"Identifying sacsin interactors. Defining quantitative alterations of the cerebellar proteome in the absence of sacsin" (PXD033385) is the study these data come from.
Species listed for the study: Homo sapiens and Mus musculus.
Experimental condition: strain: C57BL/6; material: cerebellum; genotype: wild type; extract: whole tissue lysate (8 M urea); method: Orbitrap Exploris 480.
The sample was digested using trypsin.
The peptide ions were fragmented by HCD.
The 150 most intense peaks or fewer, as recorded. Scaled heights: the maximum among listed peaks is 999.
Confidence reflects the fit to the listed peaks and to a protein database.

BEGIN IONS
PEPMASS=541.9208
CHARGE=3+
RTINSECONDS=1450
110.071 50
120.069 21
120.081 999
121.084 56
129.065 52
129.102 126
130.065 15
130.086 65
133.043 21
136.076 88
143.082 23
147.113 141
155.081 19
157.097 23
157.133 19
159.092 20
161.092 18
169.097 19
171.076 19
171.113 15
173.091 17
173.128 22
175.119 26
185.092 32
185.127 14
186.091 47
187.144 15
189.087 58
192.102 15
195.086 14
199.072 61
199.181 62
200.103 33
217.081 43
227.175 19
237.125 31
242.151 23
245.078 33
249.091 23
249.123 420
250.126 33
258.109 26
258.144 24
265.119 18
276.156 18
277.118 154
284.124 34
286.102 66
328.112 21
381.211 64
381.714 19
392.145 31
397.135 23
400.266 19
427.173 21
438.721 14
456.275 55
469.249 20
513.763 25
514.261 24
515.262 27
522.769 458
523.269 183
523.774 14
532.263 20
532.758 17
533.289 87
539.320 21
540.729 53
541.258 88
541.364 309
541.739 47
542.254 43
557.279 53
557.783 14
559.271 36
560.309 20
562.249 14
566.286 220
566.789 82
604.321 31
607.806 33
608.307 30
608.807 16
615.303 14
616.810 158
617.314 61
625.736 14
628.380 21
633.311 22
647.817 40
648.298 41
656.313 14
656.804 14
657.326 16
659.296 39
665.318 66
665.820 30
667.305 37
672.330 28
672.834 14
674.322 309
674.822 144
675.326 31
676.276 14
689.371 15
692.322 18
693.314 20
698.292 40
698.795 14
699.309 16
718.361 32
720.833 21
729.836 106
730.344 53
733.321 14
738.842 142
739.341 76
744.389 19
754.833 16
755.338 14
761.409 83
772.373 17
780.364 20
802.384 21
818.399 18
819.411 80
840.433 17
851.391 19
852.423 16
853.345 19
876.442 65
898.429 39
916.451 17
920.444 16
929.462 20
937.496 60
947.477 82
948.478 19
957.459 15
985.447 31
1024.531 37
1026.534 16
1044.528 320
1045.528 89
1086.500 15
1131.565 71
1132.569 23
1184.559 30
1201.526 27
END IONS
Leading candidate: FEDTSPADERLSEK, 0.99
Formula: C68H106N18O28; Monoisotopic mass: 1622.7424 Da; Bond coverage: 10 of 13; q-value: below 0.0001; Source protein: Heat shock protein 75 kDa, mitochondrial (Trap1, Q9CQN1); Precursor neutral mass: 1622.741 Da; Stretches of unproven order: E9-S12
Fragment ions:
147.11,y1+
276.16,y2+
761.41,y6+
381.21,y6++
876.44,y7+
438.72,y7++
947.48,y8+
1044.53,y9+
522.77,y9++
1131.57,y10+
566.29,y10++
616.81,y11++
674.32,y12++
738.84,y13++
277.12,b2+
392.15,b3+
129.10,y1-H2O+
130.09,y1-NH3+
258.14,y2-H2O+
130.07,y2-NH3++
173.09,y3-H2O++
744.39,y6-NH3+
929.46,y8-H2O+
513.76,y9-H2O++
557.28,y10-H2O++
607.81,y11-H2O++
665.32,y12-H2O++
729.84,y13-H2O++
249.12,a2+
157.10,internal-SP-CO
161.09,internal-TS-CO
169.10,internal-PA
171.08,internal-TS-H2O
185.09,internal-SP
189.09,internal-TS
199.07,internal-DT-H2O
217.08,internal-DT
245.08,internal-ED
284.12,internal-PAD
514.26,internal-DERL
120.08,imm F
121.08,imm F isotope
250.13,a2+ isotope
381.71,y6++ isotope
523.27,y9++ isotope
523.77,y9++ 2nd isotope
557.78,y10-H2O++ isotope
566.79,y10++ isotope
608.31,y11-H2O++ isotope
608.81,y11-H2O++ 2nd isotope
617.31,y11++ isotope
665.82,y12-H2O++ isotope
674.82,y12++ isotope
675.33,y12++ 2nd isotope
730.34,y13-H2O++ isotope
739.34,y13++ isotope
948.48,y8+ isotope
1045.53,y9+ isotope
1132.57,y10+ isotope